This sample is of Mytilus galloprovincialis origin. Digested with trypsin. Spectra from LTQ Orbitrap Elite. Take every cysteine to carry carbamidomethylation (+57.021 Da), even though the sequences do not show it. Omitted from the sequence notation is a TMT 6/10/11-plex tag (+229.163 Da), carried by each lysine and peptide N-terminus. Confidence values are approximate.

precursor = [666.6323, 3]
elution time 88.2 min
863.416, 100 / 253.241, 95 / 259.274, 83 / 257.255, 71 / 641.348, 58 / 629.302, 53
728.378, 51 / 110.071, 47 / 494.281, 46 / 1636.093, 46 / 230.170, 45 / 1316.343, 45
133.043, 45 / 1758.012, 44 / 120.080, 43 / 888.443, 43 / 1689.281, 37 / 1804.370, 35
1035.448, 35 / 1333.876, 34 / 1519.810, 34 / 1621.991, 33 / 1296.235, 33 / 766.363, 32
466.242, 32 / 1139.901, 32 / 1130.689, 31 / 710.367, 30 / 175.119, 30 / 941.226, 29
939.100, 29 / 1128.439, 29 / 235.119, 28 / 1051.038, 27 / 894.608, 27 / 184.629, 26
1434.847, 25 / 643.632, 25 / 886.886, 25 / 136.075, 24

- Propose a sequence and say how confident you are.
  #1 YTFSCCSPHYYQR, 99%

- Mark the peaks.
  y6 863.416
b3 641.348
y4 629.302
b4 728.378
imm(H) 110.071
b2 494.281
tag ion 230.170
imm(C(cam)) 133.043
imm(F) 120.080
y5 766.363
y3 466.242
b4-H2O 710.367
y1 175.119
imm(Y) 136.075

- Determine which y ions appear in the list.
  y1, y3, y4, y5 and y6.

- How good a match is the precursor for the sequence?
  Calculated m/z: 666.6327; error: -0.6 ppm.